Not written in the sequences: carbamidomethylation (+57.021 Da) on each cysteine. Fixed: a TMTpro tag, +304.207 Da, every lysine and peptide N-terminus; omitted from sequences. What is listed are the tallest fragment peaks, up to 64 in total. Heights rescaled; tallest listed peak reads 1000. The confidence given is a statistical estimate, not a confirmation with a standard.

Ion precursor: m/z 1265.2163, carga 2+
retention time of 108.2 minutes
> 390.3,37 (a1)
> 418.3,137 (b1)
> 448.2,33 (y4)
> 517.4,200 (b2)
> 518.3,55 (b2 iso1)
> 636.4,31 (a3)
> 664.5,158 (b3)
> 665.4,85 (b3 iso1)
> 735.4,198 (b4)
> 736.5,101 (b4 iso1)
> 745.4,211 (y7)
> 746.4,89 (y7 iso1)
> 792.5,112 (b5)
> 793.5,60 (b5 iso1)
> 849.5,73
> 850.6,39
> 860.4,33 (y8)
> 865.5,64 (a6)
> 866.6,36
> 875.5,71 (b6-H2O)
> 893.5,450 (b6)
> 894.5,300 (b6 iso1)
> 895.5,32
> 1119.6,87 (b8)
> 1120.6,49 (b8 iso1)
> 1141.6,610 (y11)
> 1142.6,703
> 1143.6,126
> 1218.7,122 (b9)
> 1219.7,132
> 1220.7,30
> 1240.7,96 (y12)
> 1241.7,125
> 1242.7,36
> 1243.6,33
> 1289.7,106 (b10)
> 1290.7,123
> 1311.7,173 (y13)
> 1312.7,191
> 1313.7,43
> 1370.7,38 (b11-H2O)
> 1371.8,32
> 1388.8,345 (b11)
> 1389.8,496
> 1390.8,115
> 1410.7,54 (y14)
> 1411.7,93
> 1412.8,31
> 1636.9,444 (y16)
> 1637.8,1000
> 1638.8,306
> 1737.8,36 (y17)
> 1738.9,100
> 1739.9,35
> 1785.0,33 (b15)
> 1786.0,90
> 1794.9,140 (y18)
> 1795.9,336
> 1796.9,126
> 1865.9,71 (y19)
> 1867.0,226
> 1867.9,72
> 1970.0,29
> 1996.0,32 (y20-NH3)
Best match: LVFAGTPEVAVPALDALIASDR
Probability: 99%
Modifications: only the fixed ones
Elemental formula: C109[13C]7H190N26[15N]2O34
Backbone bonds with an ion: 13 of 21
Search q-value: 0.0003
From protein: Methionyl-tRNA formyltransferase (fmt, A0ABY3WQN9)
Position in protein: 3-24
Taxon: Streptomyces formicae
Precursor neutral mass: 2528.418 Da
Stretches of unproven order: P7-E8, P12-L14, A16-I18, A19-R22

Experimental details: Organism(s): Streptomyces formicae. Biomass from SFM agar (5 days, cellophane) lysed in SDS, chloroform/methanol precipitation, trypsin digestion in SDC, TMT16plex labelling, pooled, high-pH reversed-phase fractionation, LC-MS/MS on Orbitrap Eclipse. The sample: material: whole-cell biomass; medium: SFM agar; time: 5 days growth. Protease for the digest: trypsin. Tandem mass spectra were obtained on Orbitrap Eclipse by means of CID fragmentation. Expect fragment mass errors of up to 0.5 m/z.